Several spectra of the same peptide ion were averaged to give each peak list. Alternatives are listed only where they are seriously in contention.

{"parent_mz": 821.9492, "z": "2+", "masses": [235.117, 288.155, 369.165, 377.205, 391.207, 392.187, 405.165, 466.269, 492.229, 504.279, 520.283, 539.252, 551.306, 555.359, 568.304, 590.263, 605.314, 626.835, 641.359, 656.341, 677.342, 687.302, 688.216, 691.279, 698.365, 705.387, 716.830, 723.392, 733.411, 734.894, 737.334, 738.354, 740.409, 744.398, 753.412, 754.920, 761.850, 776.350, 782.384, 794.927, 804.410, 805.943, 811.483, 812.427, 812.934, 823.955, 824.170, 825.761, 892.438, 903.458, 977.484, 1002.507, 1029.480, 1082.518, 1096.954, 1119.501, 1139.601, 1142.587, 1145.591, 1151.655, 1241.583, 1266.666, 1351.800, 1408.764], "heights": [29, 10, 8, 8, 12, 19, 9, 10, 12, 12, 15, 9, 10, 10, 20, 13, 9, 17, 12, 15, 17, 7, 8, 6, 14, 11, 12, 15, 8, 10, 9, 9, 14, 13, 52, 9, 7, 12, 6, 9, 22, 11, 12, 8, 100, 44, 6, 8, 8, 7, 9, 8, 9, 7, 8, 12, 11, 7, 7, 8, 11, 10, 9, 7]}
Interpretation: HPGVLHVVQALDETK - 0.99
Modified residues: none | Elemental formula: C73H119N21O22 | Calculated mass: 1641.8839 Da | Bond coverage: 12 of 14 | Order taken from the database: Q9-A10, T14-K15
Annotated peaks: 377.205 is y_3 | 492.229 is y_4 | 605.314 is y_5 | 804.410 is y_7 | 903.458 is y_8 | 1002.507 is y_9 | 1139.601 is y_10 | 626.835 is y_11++ | 1351.800 is y_12 | 1408.764 is y_13 | 753.412 is y_14++ | 235.117 is b_2 | 391.207 is b_4 | 504.279 is b_5 | 641.359 is b_6 | 740.409 is b_7 | 1151.655 is b_11 | 1266.666 is b_12 | 698.365 is b_13++ | 744.398 is y_14-H2O++ | 812.934 is precursor-H2O++

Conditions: Sample origin: Zea mays. Fragmentation | CID.